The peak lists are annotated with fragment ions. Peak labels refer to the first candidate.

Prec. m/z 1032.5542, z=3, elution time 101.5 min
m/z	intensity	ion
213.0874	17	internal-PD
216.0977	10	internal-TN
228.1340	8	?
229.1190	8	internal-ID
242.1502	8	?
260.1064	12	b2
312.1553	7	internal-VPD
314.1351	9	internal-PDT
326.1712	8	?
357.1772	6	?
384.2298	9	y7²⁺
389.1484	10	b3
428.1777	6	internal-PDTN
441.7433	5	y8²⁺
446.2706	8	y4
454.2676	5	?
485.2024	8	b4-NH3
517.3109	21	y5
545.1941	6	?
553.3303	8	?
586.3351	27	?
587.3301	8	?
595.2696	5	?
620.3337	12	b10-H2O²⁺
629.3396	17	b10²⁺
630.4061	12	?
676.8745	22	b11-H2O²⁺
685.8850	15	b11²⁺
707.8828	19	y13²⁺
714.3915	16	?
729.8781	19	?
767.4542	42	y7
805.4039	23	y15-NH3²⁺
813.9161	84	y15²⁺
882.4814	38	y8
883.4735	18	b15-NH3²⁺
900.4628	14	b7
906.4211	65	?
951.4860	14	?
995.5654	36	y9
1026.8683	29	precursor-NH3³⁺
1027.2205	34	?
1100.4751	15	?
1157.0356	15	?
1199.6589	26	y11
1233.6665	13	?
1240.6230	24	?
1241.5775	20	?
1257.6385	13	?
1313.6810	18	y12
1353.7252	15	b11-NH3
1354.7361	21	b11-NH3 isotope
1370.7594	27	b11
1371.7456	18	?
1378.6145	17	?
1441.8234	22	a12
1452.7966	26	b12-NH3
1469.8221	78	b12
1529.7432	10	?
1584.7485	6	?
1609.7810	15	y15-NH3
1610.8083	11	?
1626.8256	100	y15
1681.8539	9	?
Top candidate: QMELEIRPLFLVPDTNGFIDHLASLAR (99%)
Molecular formula: C140H223N37O40S
Calculated mass: 3094.6274 Da
Error: +4.3 ppm
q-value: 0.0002

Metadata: The sample was sourced from Mus musculus. Sample details: material: nuclear extract; extract: GFP-trap immunoprecipitate. The sample was digested using trypsin. Data were collected with HCD fragmentation on Q Exactive HF-X.